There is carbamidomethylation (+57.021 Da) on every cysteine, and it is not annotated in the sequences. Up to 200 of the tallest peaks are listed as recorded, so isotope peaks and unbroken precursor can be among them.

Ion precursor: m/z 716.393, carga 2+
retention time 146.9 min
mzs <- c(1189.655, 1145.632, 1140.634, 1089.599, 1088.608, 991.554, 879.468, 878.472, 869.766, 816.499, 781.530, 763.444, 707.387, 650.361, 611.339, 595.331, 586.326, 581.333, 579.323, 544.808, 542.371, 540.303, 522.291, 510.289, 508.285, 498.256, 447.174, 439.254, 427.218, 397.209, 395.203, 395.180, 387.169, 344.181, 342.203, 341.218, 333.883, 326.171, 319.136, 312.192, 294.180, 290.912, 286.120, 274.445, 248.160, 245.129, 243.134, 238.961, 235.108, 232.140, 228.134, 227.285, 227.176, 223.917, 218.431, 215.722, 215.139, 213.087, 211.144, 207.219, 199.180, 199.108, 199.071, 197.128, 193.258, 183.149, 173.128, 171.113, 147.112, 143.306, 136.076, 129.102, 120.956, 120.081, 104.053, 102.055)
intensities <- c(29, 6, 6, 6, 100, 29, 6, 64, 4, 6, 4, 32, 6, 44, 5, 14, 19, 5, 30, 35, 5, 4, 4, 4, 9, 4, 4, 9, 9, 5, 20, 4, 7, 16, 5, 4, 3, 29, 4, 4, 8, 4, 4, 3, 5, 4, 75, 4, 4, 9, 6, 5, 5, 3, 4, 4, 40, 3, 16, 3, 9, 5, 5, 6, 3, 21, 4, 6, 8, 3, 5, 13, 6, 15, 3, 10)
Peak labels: 232.140 y2 +GR, 395.203 y3 +Y, 508.285 y4 +L, 579.323 y5 +A, 650.361 y6 +A, 763.444 y7 +L, 878.472 y8 +D, 991.554 y9 +L, 1088.608 y10 +P, 544.808 y10 2+, 1189.655 y11 +T, 595.331 y11 2+, 243.134 b2 +LE, 344.181 b3 +T, 586.326 y11-H2O 2+, 326.171 b3-H2O, 215.139 a2, 707.387 precursor-H2O 2+, 171.113 int. TP-CO, 183.149 int. PL-CO, 199.108 int. TP, 211.144 int. PL, 294.180 int. TPL-H2O, 312.192 int. TPL, 342.203 int. LDL, 427.218 int. TPLD, 439.254 int. PLDL, 510.289 int. PLDLA, 102.055 imm(E), 136.076 imm(Y), 879.468 y8 iso1
Assignment: LETPLDLAALYGR (very high)
Monoisotopic mass: 1430.7769 Da; Intensity explained: 76%; Bonds covered: 10 of 12; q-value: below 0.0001; Protein: Ankyrin repeat and sterile alpha motif domain-containing protein 1B (ANKS1B, Q7Z6G8); Position in protein: 161-173

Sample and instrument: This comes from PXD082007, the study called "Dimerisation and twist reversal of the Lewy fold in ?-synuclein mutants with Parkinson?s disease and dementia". The sample derives from Homo sapiens. Sample conditions: material: brain; extract: sarkosyl-insoluble fraction; clinical group: Parkinson's disease; method: label-free LC-MS/MS, Q Exactive Plus. The protease here was trypsin. Ion dissociation was performed by HCD.